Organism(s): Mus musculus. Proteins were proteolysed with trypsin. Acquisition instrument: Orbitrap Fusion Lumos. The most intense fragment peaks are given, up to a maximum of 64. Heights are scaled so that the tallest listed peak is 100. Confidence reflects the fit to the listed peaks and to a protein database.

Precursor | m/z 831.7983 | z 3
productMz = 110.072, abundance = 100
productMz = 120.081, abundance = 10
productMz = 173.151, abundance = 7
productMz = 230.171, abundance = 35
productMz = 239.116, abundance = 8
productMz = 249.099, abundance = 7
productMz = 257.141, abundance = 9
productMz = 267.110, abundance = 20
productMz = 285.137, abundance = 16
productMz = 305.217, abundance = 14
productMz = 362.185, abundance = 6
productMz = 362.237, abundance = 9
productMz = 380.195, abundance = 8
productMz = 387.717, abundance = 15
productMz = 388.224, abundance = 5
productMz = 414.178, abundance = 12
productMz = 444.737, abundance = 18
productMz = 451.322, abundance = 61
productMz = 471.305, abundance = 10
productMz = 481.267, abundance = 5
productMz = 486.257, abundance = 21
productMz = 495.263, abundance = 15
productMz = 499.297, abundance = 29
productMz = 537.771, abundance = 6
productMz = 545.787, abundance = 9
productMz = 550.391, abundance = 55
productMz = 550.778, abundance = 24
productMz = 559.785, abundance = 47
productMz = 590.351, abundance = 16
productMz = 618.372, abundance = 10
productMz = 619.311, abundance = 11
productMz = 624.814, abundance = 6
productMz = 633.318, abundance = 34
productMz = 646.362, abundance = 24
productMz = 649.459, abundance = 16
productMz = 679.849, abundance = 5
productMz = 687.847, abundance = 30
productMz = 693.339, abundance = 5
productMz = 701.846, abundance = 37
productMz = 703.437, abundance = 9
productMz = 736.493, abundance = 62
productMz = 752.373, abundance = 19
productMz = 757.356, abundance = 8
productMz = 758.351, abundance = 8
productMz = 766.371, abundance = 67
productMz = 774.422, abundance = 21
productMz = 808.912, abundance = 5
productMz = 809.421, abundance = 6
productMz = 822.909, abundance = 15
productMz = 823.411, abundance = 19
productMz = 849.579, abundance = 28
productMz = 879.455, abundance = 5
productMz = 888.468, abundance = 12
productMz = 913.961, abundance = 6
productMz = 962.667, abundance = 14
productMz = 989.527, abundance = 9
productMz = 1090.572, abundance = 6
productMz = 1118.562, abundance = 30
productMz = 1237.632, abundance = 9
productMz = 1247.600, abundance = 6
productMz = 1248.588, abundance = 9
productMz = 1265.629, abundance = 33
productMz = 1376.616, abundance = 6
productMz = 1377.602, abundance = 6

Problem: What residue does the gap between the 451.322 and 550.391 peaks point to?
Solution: The separation is 99.069, consistent with valine (V) at residue mass 99.068.

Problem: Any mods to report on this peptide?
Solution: Modified: yes (a TMTpro tag on the N-terminus and a TMTpro tag on K16).

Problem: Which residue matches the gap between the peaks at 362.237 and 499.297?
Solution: The residue matching the gap of 137.060 is histidine (H), residue mass 137.059.

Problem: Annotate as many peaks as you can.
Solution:
451.322,y1 +K[TMTpro]
550.391,y2 +V
649.459,y3 +V
736.493,y4 +S
849.579,y5 +I
962.667,y6 +L
362.237,b1 +[TMTpro]-G
499.297,b2 +H
646.362,b3 +F
774.422,b4 +Q
387.717,b4(2+)
888.468,b5 +N
444.737,b5(2+)
989.527,b6 +T
495.263,b6(2+)
1118.562,b7 +E
559.785,b7(2+)
1265.629,b8 +F
633.318,b8(2+)
701.846,b9(2+) +H
766.371,b10(2+) +E
822.909,b11(2+) +L
879.455,b12(2+) +I
486.257,b6-H2O(2+)
550.778,b7-H2O(2+)
693.339,b9-NH3(2+)
757.356,b10-H2O(2+)
913.961,b13-H2O(2+)
471.305,a2
618.372,a3
1090.572,a7
1237.632,a8
239.116,HE-CO internal
249.099,HE-H2O internal
257.141,HF-CO internal
267.110,HE internal
285.137,HF internal
362.185,HEL-H2O internal
380.195,HEL internal
414.178,EFH internal
110.072,imm. H
120.081,imm. F
305.217,cleaved tag
823.411,b11(2+) iso1

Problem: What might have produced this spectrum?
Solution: [TMTpro]-GHFQNTEFHELISVVK[TMTpro]
Confidence: high

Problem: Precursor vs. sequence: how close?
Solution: Theoretical m/z = 831.7964, thus error = +2.3 ppm.